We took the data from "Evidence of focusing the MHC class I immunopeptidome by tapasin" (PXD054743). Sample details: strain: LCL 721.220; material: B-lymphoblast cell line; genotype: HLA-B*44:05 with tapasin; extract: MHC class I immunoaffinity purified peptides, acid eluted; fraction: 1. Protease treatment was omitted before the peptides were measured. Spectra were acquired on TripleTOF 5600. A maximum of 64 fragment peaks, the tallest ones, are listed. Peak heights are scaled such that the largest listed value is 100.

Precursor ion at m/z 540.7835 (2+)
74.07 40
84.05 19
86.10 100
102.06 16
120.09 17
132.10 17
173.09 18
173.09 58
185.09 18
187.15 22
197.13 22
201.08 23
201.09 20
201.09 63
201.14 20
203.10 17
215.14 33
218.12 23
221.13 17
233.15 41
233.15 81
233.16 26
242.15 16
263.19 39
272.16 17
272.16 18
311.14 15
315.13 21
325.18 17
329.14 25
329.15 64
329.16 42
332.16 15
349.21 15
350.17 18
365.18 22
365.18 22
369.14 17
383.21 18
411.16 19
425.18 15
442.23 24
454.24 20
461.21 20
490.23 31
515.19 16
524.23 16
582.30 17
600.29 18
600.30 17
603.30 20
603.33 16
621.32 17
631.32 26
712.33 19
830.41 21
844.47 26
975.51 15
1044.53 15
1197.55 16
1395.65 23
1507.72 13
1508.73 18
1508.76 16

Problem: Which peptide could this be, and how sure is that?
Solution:
#1 AEQLGTFTTL (99%)

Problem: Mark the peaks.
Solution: y2 at 233.15; b3 at 329.15; a2 at 173.09; y2-H2O at 215.14; b4 at 442.23; b8-H2O at 830.41; b2 at 201.09; internal-TFT at 350.17; y5 at 582.30; y6-H2O at 621.32; b6 at 600.30; b3-H2O at 311.14

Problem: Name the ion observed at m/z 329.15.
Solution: The ion observed at m/z 329.15 is b3. It represents the first 3 residues (AEQ), charge 1+.

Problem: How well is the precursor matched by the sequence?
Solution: The m/z should be 540.7822 in theory, so the error is +2.4 ppm.

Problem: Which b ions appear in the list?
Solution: b2, b3, b4 and b6.

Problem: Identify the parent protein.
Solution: Serine/threonine-protein phosphatase 2A 65 kDa regulatory subunit A alpha isoform (PPP2R1A, P30153), residues 70 to 79.